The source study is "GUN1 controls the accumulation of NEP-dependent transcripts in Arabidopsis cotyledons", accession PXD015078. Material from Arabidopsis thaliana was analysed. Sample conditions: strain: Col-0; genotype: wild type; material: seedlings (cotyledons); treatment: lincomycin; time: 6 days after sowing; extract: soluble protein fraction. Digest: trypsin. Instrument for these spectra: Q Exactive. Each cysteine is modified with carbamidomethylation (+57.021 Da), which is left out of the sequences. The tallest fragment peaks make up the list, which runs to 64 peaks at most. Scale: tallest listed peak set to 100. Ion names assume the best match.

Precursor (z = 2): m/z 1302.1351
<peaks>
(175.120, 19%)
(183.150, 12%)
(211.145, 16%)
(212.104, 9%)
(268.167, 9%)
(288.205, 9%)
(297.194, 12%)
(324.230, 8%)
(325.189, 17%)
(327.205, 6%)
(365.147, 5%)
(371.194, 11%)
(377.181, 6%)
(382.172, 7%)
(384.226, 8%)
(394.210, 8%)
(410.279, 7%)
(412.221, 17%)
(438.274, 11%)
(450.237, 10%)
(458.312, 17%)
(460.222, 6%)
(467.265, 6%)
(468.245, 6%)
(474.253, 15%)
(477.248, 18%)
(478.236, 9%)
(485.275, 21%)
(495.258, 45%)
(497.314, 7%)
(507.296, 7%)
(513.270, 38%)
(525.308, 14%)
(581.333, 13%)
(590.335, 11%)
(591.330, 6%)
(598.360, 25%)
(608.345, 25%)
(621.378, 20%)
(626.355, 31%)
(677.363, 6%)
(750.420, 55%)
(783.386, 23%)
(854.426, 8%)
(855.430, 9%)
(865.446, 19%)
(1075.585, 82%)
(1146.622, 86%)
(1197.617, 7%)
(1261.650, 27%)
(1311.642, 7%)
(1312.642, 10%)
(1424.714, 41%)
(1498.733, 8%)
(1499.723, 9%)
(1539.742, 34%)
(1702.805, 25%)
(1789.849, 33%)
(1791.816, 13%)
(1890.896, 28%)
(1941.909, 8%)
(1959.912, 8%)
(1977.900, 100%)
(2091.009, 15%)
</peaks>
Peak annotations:
ion	m/z
y1	175.12
y2	288.21
y4	458.31
y5	621.38
y6	750.42
y7	865.45
y9	1075.59
y10	1146.62
y11	1261.65
y12	1424.71
y13	1539.74
y14	1702.81
y15	1789.85
y16	1890.90
y18	2091.01
b6	513.27
b7	626.36
y17-H2O	1959.91
b5-H2O	382.17
b6-H2O	495.26
b7-H2O	608.35
a6	485.28
a7	598.36
int. PL-CO	183.15
int. PL	211.15
int. GGP	212.10
int. GPL	268.17
int. PLI	324.23
int. GGPL	325.19
First choice: TSGGPLISTSYDYDAPIDEYGLLR
ID confidence: high, 99%
Modified residues: none
Molecular formula: C116H175N27O41
Precursor mass error: +4.5 ppm
Matched intensity: 65%
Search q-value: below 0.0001
Observed mass: 2602.256 Da
Residues whose order the peaks leave open: T1-L6, P16-I17, G21-L22